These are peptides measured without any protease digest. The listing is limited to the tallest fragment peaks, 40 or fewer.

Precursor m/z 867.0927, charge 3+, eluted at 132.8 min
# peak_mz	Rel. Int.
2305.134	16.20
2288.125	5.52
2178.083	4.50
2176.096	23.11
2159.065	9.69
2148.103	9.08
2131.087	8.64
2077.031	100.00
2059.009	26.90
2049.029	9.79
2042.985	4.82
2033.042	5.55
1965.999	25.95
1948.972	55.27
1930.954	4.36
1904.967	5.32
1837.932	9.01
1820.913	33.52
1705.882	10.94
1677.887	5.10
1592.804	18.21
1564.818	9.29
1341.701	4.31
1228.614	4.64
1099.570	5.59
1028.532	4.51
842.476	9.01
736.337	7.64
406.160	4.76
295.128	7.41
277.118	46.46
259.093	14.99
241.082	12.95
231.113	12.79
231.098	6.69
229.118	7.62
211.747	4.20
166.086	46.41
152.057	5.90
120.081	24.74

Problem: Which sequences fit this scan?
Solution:
1. GNTEGLQKSLAELGGHLDQQVEEF [near certain]

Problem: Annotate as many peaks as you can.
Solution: 2077.03 b(20), 1948.97 b(19), 277.12 y(2)-18, 166.09 y(1), 1820.91 b(18), 2059.01 b(20)-18, 120.08 Imm-F, 2176.10 b(21), 1592.80 b(16), 2305.13 b(22), 259.09 int. EE, 241.08 int. EE-18, 1705.88 b(17), 2049.03 a(20), 2159.07 b(21)-17, 2148.10 a(21), 229.12 int. LD, 295.13 y(2), 231.10 int. TE, 1099.57 b(11), 2288.13 b(22)-17, 1677.89 a(17), 406.16 y(3)-18, 1228.61 b(12), 1028.53 b(10), 1930.95 b(19)-18, 1341.70 b(13)